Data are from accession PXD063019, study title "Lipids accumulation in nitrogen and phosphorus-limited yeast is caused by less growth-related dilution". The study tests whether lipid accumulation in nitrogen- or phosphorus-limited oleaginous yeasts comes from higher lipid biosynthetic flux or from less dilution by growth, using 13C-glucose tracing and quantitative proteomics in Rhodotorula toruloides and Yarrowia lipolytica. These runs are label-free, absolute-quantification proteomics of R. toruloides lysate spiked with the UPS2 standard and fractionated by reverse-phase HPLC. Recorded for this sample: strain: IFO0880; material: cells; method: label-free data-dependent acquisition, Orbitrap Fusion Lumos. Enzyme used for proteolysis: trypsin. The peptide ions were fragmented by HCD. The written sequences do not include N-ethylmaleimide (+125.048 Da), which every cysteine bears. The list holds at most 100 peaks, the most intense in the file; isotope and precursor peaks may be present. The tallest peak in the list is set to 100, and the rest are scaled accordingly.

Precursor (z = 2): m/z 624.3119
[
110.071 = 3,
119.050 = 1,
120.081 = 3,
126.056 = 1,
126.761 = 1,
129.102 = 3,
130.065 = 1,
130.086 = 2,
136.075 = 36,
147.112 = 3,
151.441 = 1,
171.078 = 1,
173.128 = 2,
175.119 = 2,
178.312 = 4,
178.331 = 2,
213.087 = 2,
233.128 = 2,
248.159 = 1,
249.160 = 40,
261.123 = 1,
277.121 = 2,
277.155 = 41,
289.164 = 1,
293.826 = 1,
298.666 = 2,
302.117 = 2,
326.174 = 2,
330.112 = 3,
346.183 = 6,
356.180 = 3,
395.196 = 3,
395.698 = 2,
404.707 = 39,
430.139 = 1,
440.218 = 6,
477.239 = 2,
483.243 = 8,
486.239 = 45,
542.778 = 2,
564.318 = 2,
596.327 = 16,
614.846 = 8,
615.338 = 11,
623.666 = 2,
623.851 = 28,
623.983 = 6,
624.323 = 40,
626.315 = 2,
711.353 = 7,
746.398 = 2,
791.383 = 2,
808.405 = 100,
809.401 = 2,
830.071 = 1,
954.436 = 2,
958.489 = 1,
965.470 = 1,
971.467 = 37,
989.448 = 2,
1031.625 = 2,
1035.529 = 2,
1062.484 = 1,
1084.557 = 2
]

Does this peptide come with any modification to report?
Nope.

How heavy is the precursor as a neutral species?
Multiplying (m/z − 1.00728) by 2 gives a neutral mass of 1246.609 Da.

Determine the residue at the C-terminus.
That is arginine (R).

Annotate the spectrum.
| m/z | ion |
|---|---|
| 175.12 | y1 |
| 289.16 | y2 |
| 346.18 | y3 |
| 483.24 | y4 |
| 596.33 | y5 |
| 298.67 | y5^2 |
| 711.35 | y6 |
| 356.18 | y6^2 |
| 808.41 | y7 |
| 404.71 | y7^2 |
| 971.47 | y8 |
| 486.24 | y8^2 |
| 1084.56 | y9 |
| 542.78 | y9^2 |
| 277.16 | b2 |
| 440.22 | b3 |
| 791.38 | y7-NH3 |
| 954.44 | y8-NH3 |
| 249.16 | a2 |
| 213.09 | internal PD |
| 233.13 | internal YP-CO |
| 261.12 | internal YP |
| 110.07 | H immonium |
| 136.08 | Y immonium |

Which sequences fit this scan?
{"YLYPDLHGNR": 0.99}

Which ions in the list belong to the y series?
y1, y2, y3, y4, y5, y6, y7, y8 and y9.

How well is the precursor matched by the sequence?
By calculation the m/z is 624.3120, which means an error of -0.2 ppm.

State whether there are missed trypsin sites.
None present.